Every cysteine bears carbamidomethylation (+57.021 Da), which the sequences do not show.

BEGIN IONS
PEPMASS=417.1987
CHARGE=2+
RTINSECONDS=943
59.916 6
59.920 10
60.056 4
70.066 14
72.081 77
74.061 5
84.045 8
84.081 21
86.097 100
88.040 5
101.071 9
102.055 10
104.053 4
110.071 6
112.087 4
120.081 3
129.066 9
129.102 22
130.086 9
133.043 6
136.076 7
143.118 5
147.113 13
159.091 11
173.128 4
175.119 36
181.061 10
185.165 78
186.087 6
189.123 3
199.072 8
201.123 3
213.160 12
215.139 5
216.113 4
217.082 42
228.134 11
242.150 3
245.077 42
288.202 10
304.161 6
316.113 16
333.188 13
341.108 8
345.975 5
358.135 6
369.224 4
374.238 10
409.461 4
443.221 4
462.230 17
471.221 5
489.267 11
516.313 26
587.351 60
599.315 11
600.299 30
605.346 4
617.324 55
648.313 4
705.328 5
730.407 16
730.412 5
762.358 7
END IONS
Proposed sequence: AGGWEGTR
Assignment confidence: 90%
Chemical formula: C35H52N12O12 | Monoisotopic mass: 832.3828 Da | Precursor mass error: +0.1 ppm | Matched intensity: 15% | Bonds covered: 6 of 7 | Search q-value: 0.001 | Order not fixed by the main ion series: G6-T7
Assignments:
74.061  imm T
84.045  imm E-18
101.071  a2
102.055  imm E
112.087  imm R-17
129.066  b2
159.091  imm W
175.119  y1
186.087  b3
333.188  y3
462.230  y4
648.313  y5
705.328  y6
762.358  y7

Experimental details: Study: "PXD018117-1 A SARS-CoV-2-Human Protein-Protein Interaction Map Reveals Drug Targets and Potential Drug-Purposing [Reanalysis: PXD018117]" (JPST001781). Proteins were subjected to digestion with trypsin. Spectrometer: Q Exactive Plus.